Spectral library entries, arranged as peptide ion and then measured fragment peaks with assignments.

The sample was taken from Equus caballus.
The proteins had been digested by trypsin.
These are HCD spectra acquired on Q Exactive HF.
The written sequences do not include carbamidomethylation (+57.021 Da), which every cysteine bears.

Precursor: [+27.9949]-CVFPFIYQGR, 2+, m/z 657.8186
150.499 2
161.037 2 a1
169.097 3
175.120 3 y1
175.635 1
189.033 14 b1
197.092 25
217.133 10 int FP-CO
221.511 2
228.152 20
228.184 24
232.141 3 y2
245.129 17 int FP
260.106 18 a2
261.103 1
261.161 2 int FI
288.101 54 b2
289.158 2
292.129 2 int YQ
358.162 2
358.213 7 int PFI
360.200 5 y3
423.849 2
435.167 4 b3
440.740 14 y7²⁺
514.276 4 y8²⁺
523.263 25 y4
636.345 20 y5
783.413 20 y6
863.451 5 y7-NH3
864.434 2
880.467 100 y7
881.643 1
935.016 2
1027.530 12 y8
Certainty: 90%